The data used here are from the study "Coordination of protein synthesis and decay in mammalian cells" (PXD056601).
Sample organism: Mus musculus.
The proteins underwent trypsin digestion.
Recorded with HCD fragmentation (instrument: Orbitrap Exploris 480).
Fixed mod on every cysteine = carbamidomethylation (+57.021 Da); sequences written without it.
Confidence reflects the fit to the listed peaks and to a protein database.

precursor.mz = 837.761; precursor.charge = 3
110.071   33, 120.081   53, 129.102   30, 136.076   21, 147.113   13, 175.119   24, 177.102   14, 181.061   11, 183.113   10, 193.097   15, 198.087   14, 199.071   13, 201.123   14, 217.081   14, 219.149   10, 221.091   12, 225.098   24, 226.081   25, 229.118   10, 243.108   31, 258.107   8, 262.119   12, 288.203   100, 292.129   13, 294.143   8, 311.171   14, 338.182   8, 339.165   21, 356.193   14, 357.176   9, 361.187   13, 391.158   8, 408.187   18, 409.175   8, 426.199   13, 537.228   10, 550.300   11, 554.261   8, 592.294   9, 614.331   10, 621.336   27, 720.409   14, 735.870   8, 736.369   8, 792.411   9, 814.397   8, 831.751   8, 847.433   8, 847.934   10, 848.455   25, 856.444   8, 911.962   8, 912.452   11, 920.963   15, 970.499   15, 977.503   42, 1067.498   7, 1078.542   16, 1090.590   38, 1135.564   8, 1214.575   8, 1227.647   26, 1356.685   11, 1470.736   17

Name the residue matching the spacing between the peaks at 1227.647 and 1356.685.
The match is glutamate (E): gap 129.038, residue mass 129.043.

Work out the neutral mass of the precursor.
2510.261 Da [(m/z − 1.00728) × 3].

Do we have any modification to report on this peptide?
No, none.

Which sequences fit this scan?
* QNLSEVEQLNEHLEQVAFDLR (0.90)

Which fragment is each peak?
110.071 (immonium H), 120.081 (immonium F), 175.119 (y1), 183.113 (internal-LS-H2O), 199.071 (internal-SE-H2O), 201.123 (internal-LS), 217.081 (internal-SE), 225.098 (b2-H2O), 226.081 (b2-NH3), 229.118 (internal-EV), 243.108 (b2), 258.107 (internal-EQ), 288.203 (y2), 311.171 (y5(2+)), 338.182 (b3-H2O), 339.165 (b3-NH3), 356.193 (b3), 357.176 (internal-VEQ), 426.199 (b4-NH3), 550.300 (y4), 554.261 (b5-H2O), 614.331 (y10(2+)), 621.336 (y5), 720.409 (y6), 735.870 (y12(2+)), 736.369 (y12(2+) isotope), 792.411 (y13(2+)), 831.751 (precursor-H2O(3+)), 847.433 (y14-H2O(2+)), 847.934 (y14-NH3(2+)), 848.455 (y7), 856.444 (y14(2+)), 911.962 (y15-H2O(2+)), 912.452 (y15-NH3(2+)), 920.963 (y15(2+)), 970.499 (y16(2+)), 977.503 (y8), 1078.542 (y18(2+)), 1090.590 (y9), 1227.647 (y10), 1356.685 (y11), 1470.736 (y12)